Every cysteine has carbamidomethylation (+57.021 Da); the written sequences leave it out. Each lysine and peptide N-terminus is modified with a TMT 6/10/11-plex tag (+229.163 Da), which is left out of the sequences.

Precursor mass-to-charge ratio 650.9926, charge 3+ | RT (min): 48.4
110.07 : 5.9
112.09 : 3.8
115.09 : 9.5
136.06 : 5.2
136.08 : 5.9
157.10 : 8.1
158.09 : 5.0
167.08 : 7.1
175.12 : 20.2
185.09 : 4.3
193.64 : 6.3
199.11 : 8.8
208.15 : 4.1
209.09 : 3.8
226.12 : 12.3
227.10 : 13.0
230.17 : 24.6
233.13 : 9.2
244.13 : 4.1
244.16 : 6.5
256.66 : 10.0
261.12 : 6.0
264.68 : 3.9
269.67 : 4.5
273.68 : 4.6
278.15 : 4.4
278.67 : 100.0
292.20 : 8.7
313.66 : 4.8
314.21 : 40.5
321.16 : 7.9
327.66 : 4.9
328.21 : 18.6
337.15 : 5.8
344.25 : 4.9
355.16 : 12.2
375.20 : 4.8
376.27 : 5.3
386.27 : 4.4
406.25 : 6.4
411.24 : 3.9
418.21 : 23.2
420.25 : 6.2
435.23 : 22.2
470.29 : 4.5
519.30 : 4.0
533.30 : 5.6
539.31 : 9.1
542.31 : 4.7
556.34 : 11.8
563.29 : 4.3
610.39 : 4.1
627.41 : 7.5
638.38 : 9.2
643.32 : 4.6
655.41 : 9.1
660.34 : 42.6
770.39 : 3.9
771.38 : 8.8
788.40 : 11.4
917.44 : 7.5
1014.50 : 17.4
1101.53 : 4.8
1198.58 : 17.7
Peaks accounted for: 175.12: y1; 435.23: y3; 563.29: y4; 660.34: y5; 788.40: y6; 917.44: y7; 1014.50: y8; 1101.53: y9; 1198.58: y10; 386.27: b1; 193.64: b1^2; 244.16: b2^2; 327.66: b3^2; 158.09: y1-NH3; 321.16: y2-NH3; 418.21: y3-NH3; 643.32: y5-NH3; 771.38: y6-NH3; 470.29: b2-NH3; 556.34: b3-H3PO4; 278.67: b3-H3PO4^2; 655.41: b4-H3PO4; 328.21: b4-H3PO4^2; 420.25: b6-H3PO4^2; 533.30: b8-H3PO4^2; 157.10: PS-CO internal; 167.08: PS-H2O internal; 185.09: PS internal; 199.11: PE-CO internal; 209.09: PE-H2O internal; 226.12: QP internal; 227.10: PE internal; 233.13: PY-CO internal; 261.12: PY internal; 337.15: PEQ-H2O internal; 355.16: PEQ internal; 112.09: R-NH3 immonium; 136.08: Y immonium
Ranking:
1) RTS(+79.97)VPSPEQPQPYR (98%)
Modifications: phosphorylation on S3; Elemental formula: C79[13C]4H133N23[15N]O28P; Calculated mass: 1949.9563 Da; Error: -0.2 ppm; Cleavages seen: 12 of 13; Observed mass: 1949.956 Da; Residues the ladder does not order: P12-Y13

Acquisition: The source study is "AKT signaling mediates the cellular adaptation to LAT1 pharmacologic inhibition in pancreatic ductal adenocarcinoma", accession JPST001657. The sample is from Homo sapiens. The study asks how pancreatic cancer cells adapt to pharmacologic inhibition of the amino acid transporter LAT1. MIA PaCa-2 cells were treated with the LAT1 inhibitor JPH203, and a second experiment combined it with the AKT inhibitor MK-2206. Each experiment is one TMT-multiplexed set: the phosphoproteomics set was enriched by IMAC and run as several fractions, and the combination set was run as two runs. The proteins were cleaved with trypsin. Measurements were performed with Q Exactive as the instrument.